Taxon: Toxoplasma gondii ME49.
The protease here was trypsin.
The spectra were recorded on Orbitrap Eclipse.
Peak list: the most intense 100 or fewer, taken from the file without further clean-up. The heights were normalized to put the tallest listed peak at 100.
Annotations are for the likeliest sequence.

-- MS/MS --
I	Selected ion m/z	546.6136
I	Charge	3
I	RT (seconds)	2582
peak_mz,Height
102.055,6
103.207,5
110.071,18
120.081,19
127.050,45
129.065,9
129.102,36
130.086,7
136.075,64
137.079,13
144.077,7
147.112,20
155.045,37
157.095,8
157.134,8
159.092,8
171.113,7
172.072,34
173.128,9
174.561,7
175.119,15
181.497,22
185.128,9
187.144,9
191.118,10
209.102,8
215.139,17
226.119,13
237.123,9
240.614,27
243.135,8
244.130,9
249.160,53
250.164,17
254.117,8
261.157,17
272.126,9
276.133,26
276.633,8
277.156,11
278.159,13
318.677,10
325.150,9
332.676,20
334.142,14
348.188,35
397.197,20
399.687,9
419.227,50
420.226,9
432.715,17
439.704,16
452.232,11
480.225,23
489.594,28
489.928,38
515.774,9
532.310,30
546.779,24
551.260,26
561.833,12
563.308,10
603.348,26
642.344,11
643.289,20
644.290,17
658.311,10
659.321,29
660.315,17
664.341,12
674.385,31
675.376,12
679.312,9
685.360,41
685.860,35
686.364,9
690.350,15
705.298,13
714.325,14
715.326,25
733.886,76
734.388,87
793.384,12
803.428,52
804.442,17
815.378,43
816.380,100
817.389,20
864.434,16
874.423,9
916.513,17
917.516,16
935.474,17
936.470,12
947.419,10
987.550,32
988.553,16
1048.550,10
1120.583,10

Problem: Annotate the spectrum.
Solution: immonium E at 102.055; immonium H at 110.071; y1-18 at 129.102; y1-17 at 130.086; a2 at 144.077; y1 at 147.112; b2-17 at 155.045; b2 at 172.072; y2-17 at 244.130; internal PSS-18 at 254.117; y2 at 261.157; internal PSS at 272.126; y3 at 348.188; y4 at 419.227; y4 iso1 at 420.226; internal PSSAH at 480.225; y15(3+) at 489.594; y15(3+) iso1 at 489.928; y5 at 532.310; internal PSSAHA at 551.260; y6 at 603.348; y7 at 674.385; y14(2+) at 685.360; y14(2+) iso1 at 685.860; y14(2+) iso2 at 686.364; b8-17 at 705.298; y15(2+) at 733.886; y15(2+) iso1 at 734.388; y8 at 803.428; y9 at 916.513; y9 iso1 at 917.516; b10-17 at 947.419; y10 at 987.550; y10 iso1 at 988.553

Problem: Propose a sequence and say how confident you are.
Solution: GNPSSAHAIEAALASNK (confident, 99%)